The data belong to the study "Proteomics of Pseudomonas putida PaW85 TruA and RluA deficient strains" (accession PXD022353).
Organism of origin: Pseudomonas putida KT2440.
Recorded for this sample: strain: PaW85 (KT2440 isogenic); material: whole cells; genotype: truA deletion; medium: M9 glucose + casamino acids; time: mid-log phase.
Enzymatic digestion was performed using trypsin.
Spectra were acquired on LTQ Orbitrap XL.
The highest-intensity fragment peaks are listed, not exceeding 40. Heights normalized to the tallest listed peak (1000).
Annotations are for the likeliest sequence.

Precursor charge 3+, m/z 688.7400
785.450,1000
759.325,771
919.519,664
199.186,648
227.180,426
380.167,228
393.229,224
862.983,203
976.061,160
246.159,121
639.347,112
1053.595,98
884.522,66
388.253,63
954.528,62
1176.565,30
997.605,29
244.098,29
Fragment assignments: y4 (388.253); y8 (785.450); y8++ (393.229); y9 +V (884.522); y10 +L (997.605); y16++ (862.983); y17++ +L (919.519); y18++ +L (976.061)
Top hit: ILLNNEELKLVPGKDGALK, probability 90%
Monoisotopic mass: 2063.1990 Da; Precursor mass error: -0.4 ppm; Backbone bonds with an ion: 7 of 18; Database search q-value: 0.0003; Protein match: Histidine lysine / arginine / ornithine ABC transporter-ATP binding subunit (hisP, Q88EI0); Taxon: Pseudomonas putida